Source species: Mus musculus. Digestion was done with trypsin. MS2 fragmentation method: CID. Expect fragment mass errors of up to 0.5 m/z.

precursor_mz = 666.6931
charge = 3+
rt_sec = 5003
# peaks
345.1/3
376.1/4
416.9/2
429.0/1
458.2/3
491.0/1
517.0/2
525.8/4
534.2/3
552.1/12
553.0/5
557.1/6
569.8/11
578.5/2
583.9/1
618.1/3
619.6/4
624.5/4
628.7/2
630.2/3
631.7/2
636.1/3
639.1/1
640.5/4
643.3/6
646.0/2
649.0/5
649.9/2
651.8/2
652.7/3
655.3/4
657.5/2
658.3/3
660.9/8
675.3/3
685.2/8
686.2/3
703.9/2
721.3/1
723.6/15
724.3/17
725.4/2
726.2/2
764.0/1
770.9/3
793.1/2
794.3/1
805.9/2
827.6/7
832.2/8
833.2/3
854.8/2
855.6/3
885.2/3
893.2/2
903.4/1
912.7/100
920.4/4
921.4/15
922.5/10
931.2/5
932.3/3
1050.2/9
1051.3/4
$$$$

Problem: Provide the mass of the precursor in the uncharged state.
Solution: The calculation (m/z − 1.00728) × 3 returns 1997.057 Da.

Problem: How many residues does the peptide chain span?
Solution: Residues: 14.

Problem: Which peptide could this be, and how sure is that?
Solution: [TMT6plex]-DIVQFVPFRDYVDR (almost certain, 99%)

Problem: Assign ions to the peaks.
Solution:
912.7	b(13)²⁺
724.3	b(10)²⁺
552.1	y(4)
832.2	b(5)
685.2	b(4)
557.1	b(3)
553.0	y(4) isotope
649.0	y(5)-H2O
686.2	b(4) isotope
458.2	b(2)
833.2	b(5) isotope
345.1	b(1)
770.9	y(12)²⁺
649.9	y(5)-H2O isotope

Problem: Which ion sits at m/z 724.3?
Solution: The ion b(10)²⁺ gives the peak at m/z 724.3; it corresponds to the first 10 residues (DIVQFVPFRD), charge 2+.

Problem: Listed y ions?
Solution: y4 and y12.